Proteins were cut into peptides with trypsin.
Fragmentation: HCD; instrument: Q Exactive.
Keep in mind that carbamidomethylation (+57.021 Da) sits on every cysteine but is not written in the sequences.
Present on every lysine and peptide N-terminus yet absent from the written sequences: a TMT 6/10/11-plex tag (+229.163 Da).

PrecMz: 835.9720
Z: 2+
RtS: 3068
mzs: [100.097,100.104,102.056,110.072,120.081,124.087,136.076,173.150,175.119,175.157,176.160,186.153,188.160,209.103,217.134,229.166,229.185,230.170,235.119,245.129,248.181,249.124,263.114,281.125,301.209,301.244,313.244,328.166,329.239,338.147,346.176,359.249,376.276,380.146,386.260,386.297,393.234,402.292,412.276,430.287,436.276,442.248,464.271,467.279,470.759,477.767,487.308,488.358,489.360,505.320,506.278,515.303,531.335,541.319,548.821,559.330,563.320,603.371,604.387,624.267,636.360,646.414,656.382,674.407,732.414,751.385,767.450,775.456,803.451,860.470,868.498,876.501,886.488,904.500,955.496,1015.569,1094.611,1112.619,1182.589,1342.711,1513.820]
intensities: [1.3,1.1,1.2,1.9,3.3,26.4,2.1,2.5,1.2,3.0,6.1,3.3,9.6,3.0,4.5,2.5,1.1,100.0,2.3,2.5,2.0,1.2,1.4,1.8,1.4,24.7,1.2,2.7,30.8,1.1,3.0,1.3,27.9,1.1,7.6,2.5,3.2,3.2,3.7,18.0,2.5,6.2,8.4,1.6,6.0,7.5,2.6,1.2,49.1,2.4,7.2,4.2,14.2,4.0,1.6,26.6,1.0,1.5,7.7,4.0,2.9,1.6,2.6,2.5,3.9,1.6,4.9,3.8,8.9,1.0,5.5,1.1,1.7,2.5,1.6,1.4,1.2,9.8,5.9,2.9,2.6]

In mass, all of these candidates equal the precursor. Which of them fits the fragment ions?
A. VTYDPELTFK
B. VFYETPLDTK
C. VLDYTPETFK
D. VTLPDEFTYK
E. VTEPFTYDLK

(E)
Matched b and y ions: 4 for A, 3 for B, 3 for C, 4 for D and 15 for E.

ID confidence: almost certain
Fragment matches:
- Imm-E, 102.056
- Imm-F, 120.081
- Imm-Y, 136.076
- int(PF-CO), 217.134
- whole tag, 230.170
- int(PF), 245.129
- int(FT), 249.124
- a1, 301.244
- int(PFT-H2O), 328.166
- b1, 329.239
- int(PFT), 346.176
- y1-NH3, 359.249
- y1, 376.276
- int(TYD), 380.146
- a2, 402.292
- b2-H2O, 412.276
- b2, 430.287
- y2, 489.360
- a3, 531.335
- b3-H2O, 541.319
- b3, 559.330
- y3, 604.387
- int(PFTYD), 624.267
- b4, 656.382
- y4, 767.450
- a5, 775.456
- b5, 803.451
- y5, 868.498
- a6, 876.501
- b6-H2O, 886.488
- b6, 904.500
- y6, 1015.569
- y7-H2O, 1094.611
- y7, 1112.619
- b8, 1182.589
- y9, 1342.711